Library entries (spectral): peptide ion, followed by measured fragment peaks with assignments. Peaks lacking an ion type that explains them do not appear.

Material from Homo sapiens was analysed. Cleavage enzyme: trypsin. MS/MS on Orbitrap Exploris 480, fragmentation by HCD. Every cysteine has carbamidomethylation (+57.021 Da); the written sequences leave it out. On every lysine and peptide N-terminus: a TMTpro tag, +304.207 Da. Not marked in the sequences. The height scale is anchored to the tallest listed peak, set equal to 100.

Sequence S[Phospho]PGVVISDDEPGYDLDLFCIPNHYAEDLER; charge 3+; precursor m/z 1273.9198
  110.0714   13 = imm(H)
  120.0808   13 = imm(F)
  136.0759   11 = imm(Y)
  155.0815   8 = int PG
  175.1192   22 = y1+
  305.2150   10 = tag ion
  318.1455   6 = int PGY
  325.1874   10 = int IPN
  353.2188   7 = int PGVV
  417.2455   28 = y3+
  433.1721   39 = int PGYD
  472.2131   9 = b1+
  528.3116   7 = b3-H3PO4+
  532.2745   10 = y4+
  546.2566   6 = int PGYDL
  622.2886   8 = y10++
  622.7899   11 = y10++ isotope
  626.2855   8 = b3+
  627.3793   24 = b4-H3PO4+
  661.2803   38 = int PGYDLD
  725.3564   28 = b4+
  726.4478   32 = b5-H3PO4+
  732.3543   22 = y6+
  824.4248   21 = b5+
  839.5325   19 = b6-H3PO4+
  895.4144   27 = y7+
  937.5073   17 = b6+
  1032.4746   12 = y8+
  1041.5876   9 = b8-H3PO4+
  1146.5198   8 = y9+
  1156.6144   13 = b9-H3PO4+
  1226.5475   11 = y10-NH3+
  1243.5715   100 = y10+
  1285.6599   28 = b10-H3PO4+
  1356.6488   12 = y11+
  1383.6373   14 = b10+
  1516.6962   12 = y12+
  1517.6864   18 = y12+ isotope
  1663.7472   9 = y13+
  1664.7615   10 = y13+ isotope
Assignment confidence: 0.99

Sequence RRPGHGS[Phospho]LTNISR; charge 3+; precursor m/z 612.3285
  110.0713   5 = imm(H)
  112.0868   6 = imm(R-NH3)
  158.0922   3 = y1-NH3+
  175.1189   17 = y1+
  245.1245   3 = y2-NH3+
  517.7990   8 = b7-H3PO4++
  579.6692   69 = precursor-H3PO4+++
  580.0027   100 = precursor-H3PO4+++ isotope
  590.3276   3 = y5+
  606.6567   5 = precursor-NH3+++
  681.8868   9 = b10-H3PO4++
  682.3826   10 = b10-H3PO4++ isotope
  703.4103   7 = y6+
  772.4296   5 = y7-H3PO4+
  781.9326   9 = b12-H3PO4++
  782.4289   15 = b12-H3PO4++ isotope
  829.4515   5 = y8-H3PO4+
  966.5046   3 = y9-H3PO4+
  1120.5806   7 = y11-H3PO4+
Assignment confidence: 0.99

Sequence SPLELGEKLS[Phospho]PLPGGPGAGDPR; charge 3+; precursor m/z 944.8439
  175.1191   10 = y1+
  254.1615   3 = y2-H2O+
  255.1454   5 = y2-NH3+
  272.1719   100 = y2+
  305.2147   5 = tag ion
  364.2522   3 = a1+
  392.2468   17 = b1+
  398.1672   2 = int PGAGD
  602.3830   3 = b3+
  731.4267   5 = b4+
  731.9420   3 = b8++
  788.4857   2 = b9++
  788.9857   2 = b9++ isotope
  822.9949   4 = b10-H3PO4++
  844.5103   3 = b5+
  871.5215   2 = b11-H3PO4++
  872.0214   3 = b11-H3PO4++ isotope
  880.4277   9 = y10+
  928.0641   2 = b12-H3PO4++
  1030.5726   2 = b7+
  1090.5642   5 = y12+
  1091.5675   6 = y12+ isotope
Assignment confidence: 0.99

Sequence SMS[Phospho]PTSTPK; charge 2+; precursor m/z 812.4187
  171.1131   5 = int PT-CO
  199.1078   3 = int PT
  305.2147   18 = tag ion
  364.2495   4 = a1+
  392.2467   25 = b1+
  451.3200   20 = y1+
  495.2915   4 = a2+
  523.2867   13 = b2+
  548.3729   100 = y2+
  592.3087   66 = b3-H3PO4+
  649.4205   13 = y3+
  736.4537   13 = y4+
  763.4304   68 = precursor-H3PO4++
  790.4089   7 = b5-H3PO4+
  837.4968   4 = y5+
  877.4405   8 = b6-H3PO4+
  934.5573   28 = y6+
  978.4883   20 = b7-H3PO4+
  1003.5762   5 = y7-H3PO4+
  1134.6157   6 = y8-H3PO4+
Assignment confidence: 0.95

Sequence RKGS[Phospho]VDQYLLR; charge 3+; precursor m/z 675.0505
  112.0872   4 = imm(R-NH3)
  136.0758   3 = imm(Y)
  175.1191   25 = y1+
  305.2144   10 = tag ion
  461.3146   4 = b1+
  510.3341   7 = b4-H3PO4++
  617.3835   13 = b6-H3PO4++
  642.3908   100 = precursor-H3PO4+++
  681.4101   4 = b7-H3PO4++
  692.4095   30 = y5+
  762.9432   8 = b8-H3PO4++
  807.4395   3 = y6+
  819.4858   4 = b9-H3PO4++
  876.0134   12 = b10-H3PO4++
  888.5026   4 = y7-H2O+
  906.5087   4 = y7+
Assignment confidence: 0.99